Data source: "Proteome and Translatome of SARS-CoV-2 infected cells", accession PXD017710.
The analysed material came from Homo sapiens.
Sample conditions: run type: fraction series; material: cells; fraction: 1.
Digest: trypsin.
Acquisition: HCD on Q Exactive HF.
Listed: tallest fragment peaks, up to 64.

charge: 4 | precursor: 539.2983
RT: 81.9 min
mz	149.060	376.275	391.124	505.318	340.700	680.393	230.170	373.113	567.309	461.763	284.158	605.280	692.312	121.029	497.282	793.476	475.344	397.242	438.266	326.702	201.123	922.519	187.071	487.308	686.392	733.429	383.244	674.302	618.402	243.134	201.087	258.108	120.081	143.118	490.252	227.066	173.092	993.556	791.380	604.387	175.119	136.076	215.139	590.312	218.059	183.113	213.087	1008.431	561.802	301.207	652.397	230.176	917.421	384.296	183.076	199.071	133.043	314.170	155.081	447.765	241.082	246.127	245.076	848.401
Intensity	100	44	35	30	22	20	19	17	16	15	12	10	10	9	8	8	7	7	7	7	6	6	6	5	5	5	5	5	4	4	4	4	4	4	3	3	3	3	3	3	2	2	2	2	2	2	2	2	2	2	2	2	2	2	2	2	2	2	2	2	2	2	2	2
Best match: (tmt)-AHELIEAEGIEDIEK(tmt)
Certainty: 99%
Mods: a TMT 6/10/11-plex tag on the N-terminus and a TMT 6/10/11-plex tag on K15
Formula: C89[13C]8H158N20[15N]2O32
Precursor mass error: +0.9 ppm
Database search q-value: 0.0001
Source protein: SAFB-like transcription modulator (SLTM, Q9NWH9)
Taxon: Homo sapiens
Precursor neutral mass: 2153.164 Da
Residues whose order the peaks leave open: I10-E11
Interpreted peaks:
* 173.092 = int. EA-CO
* 183.076 = int. EA-H2O
* 187.071 = int. EG
* 201.087 = int. EA
* 215.139 = int. EL-CO
* 227.066 = int. ED-H2O
* 230.170 = intact tag
* 243.134 = int. EL
* 245.076 = int. ED
* 258.108 = int. AEG
* 284.158 = b3++
* 301.207 = b1
* 314.170 = int. IEA
* 340.700 = b4++
* 376.275 = y1
* 397.242 = b5++
* 438.266 = b2
* 461.763 = b6++
* 487.308 = y2-H2O
* 497.282 = b7++
* 505.318 = y2
* 561.802 = b8++
* 567.309 = b3
* 590.312 = b9++
* 618.402 = y3
* 652.397 = a4
* 680.393 = b4
* 733.429 = y4
* 793.476 = b5
* 922.519 = b6
* 993.556 = b7